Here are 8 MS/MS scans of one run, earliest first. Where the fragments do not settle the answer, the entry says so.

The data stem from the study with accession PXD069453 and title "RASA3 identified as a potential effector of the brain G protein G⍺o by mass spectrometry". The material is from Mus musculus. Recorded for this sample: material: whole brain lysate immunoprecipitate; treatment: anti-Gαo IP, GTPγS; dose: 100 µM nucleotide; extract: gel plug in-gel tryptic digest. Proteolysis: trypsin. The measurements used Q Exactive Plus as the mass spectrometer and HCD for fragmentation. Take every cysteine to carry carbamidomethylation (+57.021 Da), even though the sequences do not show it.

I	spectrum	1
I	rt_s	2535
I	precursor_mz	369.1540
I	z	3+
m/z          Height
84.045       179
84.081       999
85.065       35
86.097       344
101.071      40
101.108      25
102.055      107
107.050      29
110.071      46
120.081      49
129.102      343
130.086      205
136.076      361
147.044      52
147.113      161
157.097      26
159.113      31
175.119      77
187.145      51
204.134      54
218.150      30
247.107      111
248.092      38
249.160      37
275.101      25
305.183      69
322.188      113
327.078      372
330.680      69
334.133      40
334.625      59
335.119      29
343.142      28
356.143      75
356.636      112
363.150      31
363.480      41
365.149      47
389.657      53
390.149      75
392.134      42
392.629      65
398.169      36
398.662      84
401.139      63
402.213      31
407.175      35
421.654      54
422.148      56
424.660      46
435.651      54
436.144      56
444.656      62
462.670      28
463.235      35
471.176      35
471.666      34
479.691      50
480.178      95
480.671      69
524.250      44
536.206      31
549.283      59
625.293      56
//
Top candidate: EYQLNDSAK and a calcium ion in place of two protons (+37.947 Da), position not fixed by the fragments (likely, 70%)
Annotated peaks: 84.05 imm E-H2O, 84.08 imm K-NH3, 86.10 imm L/I, 101.07 imm Q, 101.11 imm K, 102.06 a1, 129.10 y1-H2O, 130.09 y1-NH3, 136.08 imm Y, 147.11 y1, 218.15 y2, 275.10 b2-H2O, 305.18 y3, 343.14 y6²⁺, 363.15 prec-H2O³⁺, 363.48 prec-NH3³⁺, 398.17 y7-H2O²⁺, 398.66 y7-NH3²⁺, 407.18 y7²⁺

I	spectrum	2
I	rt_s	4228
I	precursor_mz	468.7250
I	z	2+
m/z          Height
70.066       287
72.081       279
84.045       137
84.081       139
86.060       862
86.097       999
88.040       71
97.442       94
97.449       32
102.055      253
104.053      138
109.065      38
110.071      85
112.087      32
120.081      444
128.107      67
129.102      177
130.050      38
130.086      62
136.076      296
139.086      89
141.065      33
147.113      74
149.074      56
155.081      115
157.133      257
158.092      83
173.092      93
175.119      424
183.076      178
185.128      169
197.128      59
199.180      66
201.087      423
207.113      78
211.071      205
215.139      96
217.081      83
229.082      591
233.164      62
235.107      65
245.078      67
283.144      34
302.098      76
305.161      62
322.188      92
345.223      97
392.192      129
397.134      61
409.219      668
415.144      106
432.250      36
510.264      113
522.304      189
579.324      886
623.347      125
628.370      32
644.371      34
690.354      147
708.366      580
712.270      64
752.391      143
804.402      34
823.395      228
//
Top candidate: [+42.0106]-ADEGISFR (very likely, 85%)
Bond coverage: 7 of 7
Organism: Mus musculus
Annotated peaks: 84.05 imm E-H2O, 86.06 a1, 86.10 imm L/I, 88.04 imm D, 102.06 imm E, 112.09 imm R-NH3, 120.08 imm F, 158.09 y1-NH3, 175.12 y1, 201.09 a2, 207.11 int SF-CO, 211.07 b2-H2O, 217.08 int DE-CO, 229.08 b2, 235.11 int SF, 245.08 int DE, 302.10 int DEG, 305.16 y2-NH3, 322.19 y2, 392.19 y3-NH3, 397.13 b4-H2O, 409.22 y3, 415.14 b4, 522.30 y4, 579.32 y5, 690.35 y6-H2O, 708.37 y6, 823.40 y7

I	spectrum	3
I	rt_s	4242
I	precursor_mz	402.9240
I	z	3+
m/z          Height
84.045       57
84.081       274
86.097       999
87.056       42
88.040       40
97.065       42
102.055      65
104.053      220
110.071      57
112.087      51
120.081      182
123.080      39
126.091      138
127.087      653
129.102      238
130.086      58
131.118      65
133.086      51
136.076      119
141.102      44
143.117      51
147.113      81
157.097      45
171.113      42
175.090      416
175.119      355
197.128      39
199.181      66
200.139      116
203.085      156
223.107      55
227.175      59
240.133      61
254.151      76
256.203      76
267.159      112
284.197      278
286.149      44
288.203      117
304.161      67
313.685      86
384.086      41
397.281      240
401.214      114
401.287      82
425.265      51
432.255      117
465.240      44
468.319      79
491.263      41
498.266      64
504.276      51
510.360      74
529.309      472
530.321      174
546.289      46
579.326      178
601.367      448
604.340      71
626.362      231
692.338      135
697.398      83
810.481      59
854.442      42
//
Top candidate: [+42.0106]-IKIIAPPERK (very likely, 85%)
Bond coverage: 7 of 9
Annotated peaks: 84.05 imm E-H2O, 84.08 imm K-NH3, 86.10 imm L/I, 102.06 imm E, 112.09 imm R-NH3, 129.10 y1-H2O, 130.09 y1-NH3, 147.11 y1, 256.20 a2, 284.20 b2, 313.69 y5²⁺, 397.28 b3, 432.26 y3, 510.36 b4, 529.31 y4, 626.36 y5, 697.40 y6, 810.48 y7

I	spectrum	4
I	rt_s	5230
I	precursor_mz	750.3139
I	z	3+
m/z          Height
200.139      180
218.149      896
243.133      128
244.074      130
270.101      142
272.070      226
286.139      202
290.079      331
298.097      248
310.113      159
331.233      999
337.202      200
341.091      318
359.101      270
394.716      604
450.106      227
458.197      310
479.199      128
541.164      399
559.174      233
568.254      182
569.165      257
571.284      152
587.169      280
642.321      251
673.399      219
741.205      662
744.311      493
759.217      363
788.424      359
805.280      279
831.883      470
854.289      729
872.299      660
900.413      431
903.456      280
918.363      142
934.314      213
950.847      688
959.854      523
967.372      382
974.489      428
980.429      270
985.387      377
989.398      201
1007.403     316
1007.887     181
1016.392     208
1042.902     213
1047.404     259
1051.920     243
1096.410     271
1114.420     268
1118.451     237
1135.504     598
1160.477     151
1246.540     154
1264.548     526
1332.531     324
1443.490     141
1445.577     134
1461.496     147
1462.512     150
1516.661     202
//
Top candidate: no reliable match

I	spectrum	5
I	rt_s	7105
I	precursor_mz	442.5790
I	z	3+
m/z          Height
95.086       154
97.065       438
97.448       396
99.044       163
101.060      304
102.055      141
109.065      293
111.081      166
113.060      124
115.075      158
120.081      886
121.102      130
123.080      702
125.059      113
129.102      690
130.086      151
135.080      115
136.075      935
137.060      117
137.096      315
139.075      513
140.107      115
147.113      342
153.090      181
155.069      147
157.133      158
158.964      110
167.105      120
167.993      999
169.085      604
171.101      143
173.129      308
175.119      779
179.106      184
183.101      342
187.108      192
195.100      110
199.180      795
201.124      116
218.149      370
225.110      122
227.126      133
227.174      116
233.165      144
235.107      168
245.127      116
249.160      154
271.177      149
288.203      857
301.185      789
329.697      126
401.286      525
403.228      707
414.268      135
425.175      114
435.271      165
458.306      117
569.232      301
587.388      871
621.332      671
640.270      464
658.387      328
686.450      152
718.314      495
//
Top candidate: [+42.0106]-HPEYAVSVLLR (toss-up, 55%)
Annotated peaks: 102.06 imm E, 136.08 imm Y, 175.12 y1, 271.18 y2-NH3, 288.20 y2, 401.29 y3, 569.23 b4, 587.39 y5, 640.27 b5, 686.45 y6

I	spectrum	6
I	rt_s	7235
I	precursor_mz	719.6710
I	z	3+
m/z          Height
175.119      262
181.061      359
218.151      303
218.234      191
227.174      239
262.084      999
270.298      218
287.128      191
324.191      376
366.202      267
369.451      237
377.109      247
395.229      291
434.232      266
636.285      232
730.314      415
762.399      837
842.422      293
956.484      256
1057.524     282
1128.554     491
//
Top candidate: NM[+15.9949]DPLNDNVATLLHQ[+0.9840]SSDR (very likely, 85%)
Bond coverage: 8 of 18
Organism: Mus musculus
Annotated peaks: 175.12 y1, 227.17 int LL, 262.08 b2, 377.11 b3, 730.31 y6, 842.42 y15²⁺, 956.48 y8, 1057.52 y9, 1128.55 y10

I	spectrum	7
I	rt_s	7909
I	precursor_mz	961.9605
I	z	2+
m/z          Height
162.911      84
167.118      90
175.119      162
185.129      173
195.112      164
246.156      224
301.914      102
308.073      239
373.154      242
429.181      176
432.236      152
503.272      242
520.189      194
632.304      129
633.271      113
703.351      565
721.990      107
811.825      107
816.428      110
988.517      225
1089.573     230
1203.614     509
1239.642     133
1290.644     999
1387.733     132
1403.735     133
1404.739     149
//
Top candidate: [+42.0106]-AVCM[+15.9949]LSNTTAIAEAWAR (very likely, 85%)
Bond coverage: 12 of 16
Annotated peaks: 175.12 y1, 185.13 a2, 195.11 b2-H2O, 246.16 y2, 308.07 int CM[+15.9949], 373.15 b3, 432.24 y3, 503.27 y4, 520.19 b4, 633.27 b5, 703.35 y6, 816.43 y7, 988.52 y9, 1089.57 y10, 1203.61 y11, 1290.64 y12, 1403.74 y13, 1404.74 y13+i

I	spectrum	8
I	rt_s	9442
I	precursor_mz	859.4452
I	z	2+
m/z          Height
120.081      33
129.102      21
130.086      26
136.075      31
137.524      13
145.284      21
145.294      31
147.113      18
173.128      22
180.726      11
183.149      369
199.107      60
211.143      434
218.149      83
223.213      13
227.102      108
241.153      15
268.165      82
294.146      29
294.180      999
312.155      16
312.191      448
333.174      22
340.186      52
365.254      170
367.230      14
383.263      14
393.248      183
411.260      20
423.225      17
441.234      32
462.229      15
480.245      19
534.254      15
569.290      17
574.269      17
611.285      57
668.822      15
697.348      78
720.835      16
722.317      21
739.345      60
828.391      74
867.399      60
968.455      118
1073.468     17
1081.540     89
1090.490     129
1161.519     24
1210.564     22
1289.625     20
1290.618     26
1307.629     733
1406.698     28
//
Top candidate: [+26.0157]-ALTVPELTQQMFDAK (very likely, 90%)
Bond coverage: 13 of 14
Annotated peaks: 120.08 imm F, 129.10 y1-H2O, 130.09 y1-NH3, 147.11 y1, 183.15 a2, 199.11 int PE-CO, 211.14 b2, 218.15 y2, 227.10 int PE, 294.18 b3-H2O, 312.19 b3, 333.17 y3, 340.19 int PEL, 383.26 a4, 393.25 b4-H2O, 411.26 b4, 441.23 int PELT, 462.23 y4-H2O, 480.25 y4, 569.29 int PELTQ, 611.29 y5, 697.35 int PELTQQ, 722.32 y6-NH3, 739.35 y6, 867.40 y7, 968.46 y8, 1081.54 y9, 1210.56 y10, 1289.63 y11-H2O, 1290.62 y11-NH3, 1307.63 y11, 1406.70 y12